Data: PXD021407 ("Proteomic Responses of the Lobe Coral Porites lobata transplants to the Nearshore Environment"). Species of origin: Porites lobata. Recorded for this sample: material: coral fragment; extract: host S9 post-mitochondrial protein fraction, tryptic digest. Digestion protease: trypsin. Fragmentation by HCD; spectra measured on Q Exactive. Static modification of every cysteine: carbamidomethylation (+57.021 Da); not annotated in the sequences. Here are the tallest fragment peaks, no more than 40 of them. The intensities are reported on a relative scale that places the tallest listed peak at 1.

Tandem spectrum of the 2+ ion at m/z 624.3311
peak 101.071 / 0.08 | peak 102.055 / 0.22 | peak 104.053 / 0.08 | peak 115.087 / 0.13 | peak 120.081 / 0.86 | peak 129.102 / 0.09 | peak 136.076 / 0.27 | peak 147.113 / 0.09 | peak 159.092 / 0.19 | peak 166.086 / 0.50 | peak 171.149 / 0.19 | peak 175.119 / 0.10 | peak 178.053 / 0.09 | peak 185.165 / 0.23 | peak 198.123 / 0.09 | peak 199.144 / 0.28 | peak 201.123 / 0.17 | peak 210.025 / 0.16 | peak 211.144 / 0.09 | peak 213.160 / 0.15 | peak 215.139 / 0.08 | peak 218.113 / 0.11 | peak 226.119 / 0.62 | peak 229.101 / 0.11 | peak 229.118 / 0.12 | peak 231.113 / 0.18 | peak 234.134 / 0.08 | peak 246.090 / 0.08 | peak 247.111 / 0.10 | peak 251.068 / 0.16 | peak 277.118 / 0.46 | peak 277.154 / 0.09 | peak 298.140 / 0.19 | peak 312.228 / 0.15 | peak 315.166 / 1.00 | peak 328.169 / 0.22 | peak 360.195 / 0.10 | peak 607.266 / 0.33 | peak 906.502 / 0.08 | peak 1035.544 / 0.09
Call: VVIYMPMVPQA (prob. 60%)
Interpreted peaks: 101.071 Imm-Q, 104.053 Imm-M, 136.076 Imm-Y, 171.149 a2, 199.144 b2, 218.113 y2, 298.140 y3-NH3, 312.228 b3, 315.166 y3, 328.169 int PMV